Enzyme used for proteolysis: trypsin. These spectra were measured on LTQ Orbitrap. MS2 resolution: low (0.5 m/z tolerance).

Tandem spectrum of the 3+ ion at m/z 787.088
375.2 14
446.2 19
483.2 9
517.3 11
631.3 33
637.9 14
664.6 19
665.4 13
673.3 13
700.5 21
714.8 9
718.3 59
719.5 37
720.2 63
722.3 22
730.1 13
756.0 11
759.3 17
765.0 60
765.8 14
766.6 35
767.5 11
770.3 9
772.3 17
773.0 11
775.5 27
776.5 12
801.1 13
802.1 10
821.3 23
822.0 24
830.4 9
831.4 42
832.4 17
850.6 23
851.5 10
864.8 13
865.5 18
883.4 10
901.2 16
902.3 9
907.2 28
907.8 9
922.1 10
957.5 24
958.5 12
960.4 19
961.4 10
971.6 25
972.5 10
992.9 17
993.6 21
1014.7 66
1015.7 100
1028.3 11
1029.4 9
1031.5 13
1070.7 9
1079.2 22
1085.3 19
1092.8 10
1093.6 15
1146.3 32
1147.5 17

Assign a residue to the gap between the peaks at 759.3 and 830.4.
With a residue mass of 71.0, alanine (A) matches the gap of 71.1.

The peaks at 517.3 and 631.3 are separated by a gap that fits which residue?
The gap equals 114.0 and corresponds to asparagine (N), which has a residue mass of 114.0.

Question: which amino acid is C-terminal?
The residue is arginine (R).

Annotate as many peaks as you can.
y3 +AER at 375.2, y4 +A at 446.2, y5 +A at 517.3, y6 +N at 631.3, y7 +S at 718.3, y8 +L at 831.4, y9 +E at 960.4, y10 +A at 1031.5, y12^2 +KD at 637.9, y13^2 +A at 673.3, y14^2 +I at 730.1, y16^2 +AA at 801.1, y17^2 +V at 850.6, y18^2 +L at 907.2, y19^2 +E at 971.6, y20^2 +S at 1014.7, y21^2 +K at 1079.2, b7 at 759.3, b8 +A at 830.4, b14^2 at 700.5, b15^2 +E at 765.0, b16^2 +L at 821.3, b17^2 +S at 864.8, b18^2 +N at 922.1, b19^2 +A at 957.5, b20^2 +A at 992.9, b9-H2O at 883.4, y8 13C at 832.4, y9 13C at 961.4

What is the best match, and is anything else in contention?
* TTKSELVAAIAKDAELSNAAAER | 0.99

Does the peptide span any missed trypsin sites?
Missed after K3 and K12; count 2.

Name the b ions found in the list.
b7, b8, b14, b15, b16, b17, b18, b19 and b20.

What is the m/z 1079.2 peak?
The peak at m/z 1079.2 is assigned to y21^2, which represents the last 21 residues (KSELVAAIAKDAELSNAAAER), charge 2+.